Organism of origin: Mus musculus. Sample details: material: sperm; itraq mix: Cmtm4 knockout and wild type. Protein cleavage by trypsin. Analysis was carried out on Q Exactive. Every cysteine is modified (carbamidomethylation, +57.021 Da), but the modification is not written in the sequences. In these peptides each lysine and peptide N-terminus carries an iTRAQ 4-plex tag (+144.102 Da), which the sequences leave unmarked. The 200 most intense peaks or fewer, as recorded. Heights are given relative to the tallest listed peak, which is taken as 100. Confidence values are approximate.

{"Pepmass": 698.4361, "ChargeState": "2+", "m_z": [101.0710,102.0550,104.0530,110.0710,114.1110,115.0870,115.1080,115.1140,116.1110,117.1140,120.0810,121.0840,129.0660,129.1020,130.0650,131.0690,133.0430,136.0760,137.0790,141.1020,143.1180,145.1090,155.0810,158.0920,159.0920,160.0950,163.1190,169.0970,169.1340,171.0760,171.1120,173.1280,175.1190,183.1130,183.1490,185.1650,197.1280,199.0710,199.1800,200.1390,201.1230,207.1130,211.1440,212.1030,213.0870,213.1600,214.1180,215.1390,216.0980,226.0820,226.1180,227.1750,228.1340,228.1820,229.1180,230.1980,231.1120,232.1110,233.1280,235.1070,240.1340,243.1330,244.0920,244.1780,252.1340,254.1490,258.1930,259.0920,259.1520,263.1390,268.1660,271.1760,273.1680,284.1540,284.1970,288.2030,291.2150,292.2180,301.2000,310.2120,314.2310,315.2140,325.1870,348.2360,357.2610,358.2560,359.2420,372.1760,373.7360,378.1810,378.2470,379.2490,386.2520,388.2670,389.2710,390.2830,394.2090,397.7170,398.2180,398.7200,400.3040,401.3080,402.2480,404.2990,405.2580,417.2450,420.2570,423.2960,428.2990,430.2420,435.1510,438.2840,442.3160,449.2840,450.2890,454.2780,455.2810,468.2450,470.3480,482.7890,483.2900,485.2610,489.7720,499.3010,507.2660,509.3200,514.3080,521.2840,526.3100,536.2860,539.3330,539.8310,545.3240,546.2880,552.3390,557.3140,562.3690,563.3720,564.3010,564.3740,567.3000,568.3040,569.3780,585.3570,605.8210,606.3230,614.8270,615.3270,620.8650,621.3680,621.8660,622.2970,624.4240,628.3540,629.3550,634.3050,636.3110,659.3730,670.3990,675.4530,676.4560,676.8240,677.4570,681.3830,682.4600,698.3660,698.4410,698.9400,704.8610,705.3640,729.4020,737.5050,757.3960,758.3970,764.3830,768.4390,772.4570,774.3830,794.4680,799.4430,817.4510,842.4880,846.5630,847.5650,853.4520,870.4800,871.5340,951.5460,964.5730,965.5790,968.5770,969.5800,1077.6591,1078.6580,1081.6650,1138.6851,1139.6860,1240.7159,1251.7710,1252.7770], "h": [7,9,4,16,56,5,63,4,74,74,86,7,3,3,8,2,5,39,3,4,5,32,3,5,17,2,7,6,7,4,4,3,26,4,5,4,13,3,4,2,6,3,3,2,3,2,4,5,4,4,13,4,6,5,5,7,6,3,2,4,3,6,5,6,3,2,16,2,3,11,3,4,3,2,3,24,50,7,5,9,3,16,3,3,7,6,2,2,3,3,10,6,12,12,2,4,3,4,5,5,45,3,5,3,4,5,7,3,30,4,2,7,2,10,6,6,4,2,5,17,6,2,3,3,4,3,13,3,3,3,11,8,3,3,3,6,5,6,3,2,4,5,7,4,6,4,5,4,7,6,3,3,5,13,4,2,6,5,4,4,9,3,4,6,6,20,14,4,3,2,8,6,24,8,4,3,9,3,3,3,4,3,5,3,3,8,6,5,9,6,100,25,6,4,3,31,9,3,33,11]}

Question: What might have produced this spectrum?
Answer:
  LGLPVLLEELR, 99%

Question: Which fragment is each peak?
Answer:
y1 175.1190
y2 288.2030
y3 417.2450
y4 546.2880
y5 659.3730
y6 772.4570
y8 968.5770
y9 1081.6650
y10 1138.6851
b1 258.1930
b2 315.2140
b3 428.2990
b5 624.4240
b6 737.5050
y1-NH3 158.0920
y2-NH3 271.1760
y8-NH3 951.5460
a1 230.1980
a3 400.3040
precursor^2 698.4410
GLP internal 268.1660
LPV internal 310.2120
LEE internal 372.1760
LPVL internal 423.2960
LLEE internal 485.2610
PVLLE internal 552.3390
PVLLEE internal 681.3830
imm E 102.0550
tag ion 145.1090
tag reporter 114.1110
tag reporter 115.1080
tag reporter 115.1140
tag reporter 116.1110
tag reporter 117.1140
a3 13C 401.3080
precursor^2 13C 698.9400
y8 13C 969.5800
y10 13C 1139.6860